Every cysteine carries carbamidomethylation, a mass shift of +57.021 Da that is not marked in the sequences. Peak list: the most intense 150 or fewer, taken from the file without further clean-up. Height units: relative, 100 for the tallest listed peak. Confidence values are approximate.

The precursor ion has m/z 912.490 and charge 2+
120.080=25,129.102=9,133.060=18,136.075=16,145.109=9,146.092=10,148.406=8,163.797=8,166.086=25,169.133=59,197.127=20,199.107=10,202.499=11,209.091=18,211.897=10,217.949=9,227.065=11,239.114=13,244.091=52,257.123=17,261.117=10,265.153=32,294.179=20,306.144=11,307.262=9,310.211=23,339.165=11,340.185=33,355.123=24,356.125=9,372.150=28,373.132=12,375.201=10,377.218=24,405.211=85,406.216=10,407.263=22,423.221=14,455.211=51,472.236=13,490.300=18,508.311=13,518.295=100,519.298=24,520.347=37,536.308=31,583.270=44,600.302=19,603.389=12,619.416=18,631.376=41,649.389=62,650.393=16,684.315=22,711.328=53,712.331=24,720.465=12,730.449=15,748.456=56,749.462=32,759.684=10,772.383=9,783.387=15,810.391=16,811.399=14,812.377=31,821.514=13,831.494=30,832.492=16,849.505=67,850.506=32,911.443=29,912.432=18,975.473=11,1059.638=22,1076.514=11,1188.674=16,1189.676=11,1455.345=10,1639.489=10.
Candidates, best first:
- EPPVLIVTPLEDQQVF [high]
PTMs: none; Theoretical neutral mass: 1822.9717 Da; Share of listed intensity explained: 76%; Bond coverage: 9 of 15; Protein: Myosin-binding protein C, fast-type (Mybpc2, Q5XKE0); Protein's organism: Mus musculus; Observed mass: 1822.965 Da; Order taken from the database: E1-V4, P9-L10, D12-Q14
Ion assignments:
immonium F: 120.08
y1: 166.09
PV-CO internal: 169.13
PV internal: 197.13
a2: 199.11
b2-H2O: 209.09
DQ internal: 244.09
QQ internal: 257.12
y2: 265.15
PPV internal: 294.18
b3-H2O: 306.14
PVL internal: 310.21
PLE internal: 340.19
EDQ-H2O internal: 355.12
EDQ-H2O internal isotope: 356.13
DQQ internal: 372.15
EDQ internal: 373.13
y3-H2O: 375.20
b4-H2O: 405.21
b4-H2O isotope: 406.22
PPVL internal: 407.26
b4: 423.22
PLED internal: 455.21
a5: 508.31
b5-H2O: 518.30
b5-H2O isotope: 519.30
PPVLI internal: 520.35
b5: 536.31
PLEDQ internal: 583.27
PPVLIV internal: 619.42
b6-H2O: 631.38
b6: 649.39
b6 isotope: 650.39
PLEDQQ internal: 711.33
PLEDQQ internal isotope: 712.33
a7: 720.47
b7-H2O: 730.45
b7: 748.46
b7 isotope: 749.46
b8-H2O: 831.49
b8-H2O isotope: 832.49
b8: 849.51
b8 isotope: 850.51
y8: 975.47
b10: 1059.64
y9: 1076.51
b11: 1188.67
b11 isotope: 1189.68

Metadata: This sample is of Mus musculus origin. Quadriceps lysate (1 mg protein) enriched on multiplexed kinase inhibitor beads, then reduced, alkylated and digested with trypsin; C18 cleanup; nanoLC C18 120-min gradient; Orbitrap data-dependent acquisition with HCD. Sample details: strain: C57BL/6J; material: quadriceps muscle; extract: multiplexed kinase inhibitor bead enrichment. The peptides come from proteins digested with trypsin. MS instrument: Q Exactive HF | fragmentation: HCD.